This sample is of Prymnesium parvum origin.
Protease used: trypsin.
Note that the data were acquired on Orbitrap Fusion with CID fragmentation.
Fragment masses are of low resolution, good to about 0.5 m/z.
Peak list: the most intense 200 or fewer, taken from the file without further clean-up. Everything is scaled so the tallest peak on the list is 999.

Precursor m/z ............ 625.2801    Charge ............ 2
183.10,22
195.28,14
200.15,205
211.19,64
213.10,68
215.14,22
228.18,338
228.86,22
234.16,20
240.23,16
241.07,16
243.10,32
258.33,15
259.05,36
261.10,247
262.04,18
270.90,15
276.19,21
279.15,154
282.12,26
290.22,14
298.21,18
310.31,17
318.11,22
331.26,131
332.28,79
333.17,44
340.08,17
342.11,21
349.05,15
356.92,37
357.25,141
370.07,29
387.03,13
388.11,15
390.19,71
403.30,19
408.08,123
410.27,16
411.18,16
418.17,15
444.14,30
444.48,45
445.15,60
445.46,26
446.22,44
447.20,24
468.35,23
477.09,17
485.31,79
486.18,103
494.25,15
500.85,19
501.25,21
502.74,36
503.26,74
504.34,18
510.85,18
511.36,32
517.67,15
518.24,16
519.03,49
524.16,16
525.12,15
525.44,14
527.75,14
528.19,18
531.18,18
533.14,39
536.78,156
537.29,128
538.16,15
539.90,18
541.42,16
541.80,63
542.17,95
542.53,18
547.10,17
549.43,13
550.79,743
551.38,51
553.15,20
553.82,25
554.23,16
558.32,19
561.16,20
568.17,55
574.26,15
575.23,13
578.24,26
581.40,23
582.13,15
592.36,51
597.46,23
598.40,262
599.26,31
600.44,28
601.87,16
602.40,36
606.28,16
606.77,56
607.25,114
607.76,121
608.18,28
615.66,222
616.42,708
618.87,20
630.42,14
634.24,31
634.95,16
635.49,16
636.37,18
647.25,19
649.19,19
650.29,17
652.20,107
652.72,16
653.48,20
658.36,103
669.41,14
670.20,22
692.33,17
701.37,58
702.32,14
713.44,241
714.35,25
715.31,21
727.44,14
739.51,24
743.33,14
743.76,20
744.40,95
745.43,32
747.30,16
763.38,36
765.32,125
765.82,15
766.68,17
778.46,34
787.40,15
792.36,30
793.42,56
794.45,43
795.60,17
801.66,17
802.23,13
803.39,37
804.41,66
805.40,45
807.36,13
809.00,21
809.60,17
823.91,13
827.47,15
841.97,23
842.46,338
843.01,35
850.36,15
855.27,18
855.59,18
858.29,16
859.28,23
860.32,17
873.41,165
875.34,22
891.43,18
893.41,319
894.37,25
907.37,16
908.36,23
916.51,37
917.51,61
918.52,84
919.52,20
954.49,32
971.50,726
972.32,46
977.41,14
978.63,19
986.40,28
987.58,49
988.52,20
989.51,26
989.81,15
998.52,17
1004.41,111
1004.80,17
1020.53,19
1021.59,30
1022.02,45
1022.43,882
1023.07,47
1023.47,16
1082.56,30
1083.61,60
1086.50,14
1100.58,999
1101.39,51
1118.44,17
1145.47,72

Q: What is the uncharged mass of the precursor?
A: M = (m/z − 1.00728) × 2 = 1248.546 Da.

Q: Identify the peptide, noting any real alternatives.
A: NLEKLDEEEM
Est. probability: 99%
Next best: none

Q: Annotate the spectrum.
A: 1100.58 b9, 1022.43 y8, 550.79 b9++, 971.50 b8, 616.42 precursor-H2O++, 228.18 b2, 842.46 b7, 893.41 y7, 598.40 b5, 261.10 y2-H2O, 713.44 b6, 200.15 a2, 279.15 y2, 357.25 b3, 537.29 y4, 765.32 y6, 408.08 y3, 1004.41 y8-H2O, 652.20 y5, 486.18 b8++, 485.31 b4, 390.19 y3-H2O, 211.19 b2-NH3, 1083.61 b9-NH3, 1101.39 b9 isotope, 972.32 b8 isotope, 954.49 b8-NH3, 599.26 b5 isotope, 634.24 y5-H2O, 1082.56 b9-H2O, 894.37 y7 isotope, 714.35 b6 isotope, 468.35 b4-NH3, 581.40 b5-NH3, 538.16 y4 isotope

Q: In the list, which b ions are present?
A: b2, b3, b4, b5, b6, b7, b8 and b9.

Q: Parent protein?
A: Uncharacterized protein (AB1Y20_009195, A0AB34K356), residues 76 to 85.